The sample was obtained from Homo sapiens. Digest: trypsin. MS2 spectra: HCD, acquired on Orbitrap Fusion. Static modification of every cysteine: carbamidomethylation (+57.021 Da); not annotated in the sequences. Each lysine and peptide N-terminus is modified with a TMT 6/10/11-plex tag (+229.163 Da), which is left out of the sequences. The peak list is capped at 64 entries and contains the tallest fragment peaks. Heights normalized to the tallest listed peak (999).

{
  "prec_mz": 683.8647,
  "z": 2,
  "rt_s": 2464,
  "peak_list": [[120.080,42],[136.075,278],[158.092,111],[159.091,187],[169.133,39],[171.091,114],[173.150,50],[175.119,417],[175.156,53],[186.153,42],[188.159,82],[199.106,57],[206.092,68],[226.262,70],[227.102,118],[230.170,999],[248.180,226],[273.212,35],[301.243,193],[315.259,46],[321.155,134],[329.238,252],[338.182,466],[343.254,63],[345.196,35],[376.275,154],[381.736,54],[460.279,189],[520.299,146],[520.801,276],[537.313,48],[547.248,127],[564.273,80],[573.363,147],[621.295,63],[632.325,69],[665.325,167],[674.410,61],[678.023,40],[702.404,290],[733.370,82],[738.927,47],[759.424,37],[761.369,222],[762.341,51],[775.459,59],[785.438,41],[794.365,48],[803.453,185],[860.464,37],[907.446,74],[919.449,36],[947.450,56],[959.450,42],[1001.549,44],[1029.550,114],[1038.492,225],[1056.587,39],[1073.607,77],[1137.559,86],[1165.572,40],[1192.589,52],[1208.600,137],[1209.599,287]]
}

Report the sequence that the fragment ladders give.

Precursor record: m/z 683.8647 | charge 2+ | neutral mass 1365.715 Da.

Starting from water plus a proton (19.018), the y series reads from the C-terminus:
y1 175.119: +156.101 = R
y2 338.182: +163.063 = Y
y4 564.273: +226.091 = tentatively E + P, order unknown
y5 665.325: +101.052 = T
y6 794.365: +129.040 = E
y7 907.446: +113.081 = L/I
y8 1038.492: +131.046 = M
From the final y ion to the whole peptide (MH+): 328.23 = V with the terminal +229.16

b series, N-terminal residue first, counted from a proton (1.007):
b1 329.238: +328.231 = V with the terminal +229.16
b2 460.279: +131.041 = M
b3 573.363: +113.084 = L/I
b4 702.404: +129.041 = E
b5 803.453: +101.049 = T
b7 1029.550: +226.097 = tentatively E + P, order unknown
Mass difference, last b ion to MH+ minus H2O: 319.16 = tentatively R + Y, order unknown

So far the sequence reads VMLET[gap 226.097]YR, with masses in place of the unread parts. Read L as L or I.

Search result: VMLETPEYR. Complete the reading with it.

The gap of 226.097 is PE, calculated 226.095.
Total: 1365.717 Da calculated, 1365.715 Da from the precursor.

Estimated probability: 0.99
Labelled peaks:
* 136.075 = imm Y
* 158.092 = y1-NH3
* 175.119 = y1
* 199.106 = internal TP
* 227.102 = internal PE
* 230.170 = tag ion
* 301.243 = a1
* 321.155 = y2-NH3
* 329.238 = b1
* 338.182 = y2
* 460.279 = b2
* 547.248 = y4-NH3
* 564.273 = y4
* 573.363 = b3
* 665.325 = y5
* 674.410 = a4
* 702.404 = b4
* 775.459 = a5
* 785.438 = b5-H2O
* 794.365 = y6
* 803.453 = b5
* 907.446 = y7
* 1001.549 = a7
* 1029.550 = b7
* 1038.492 = y8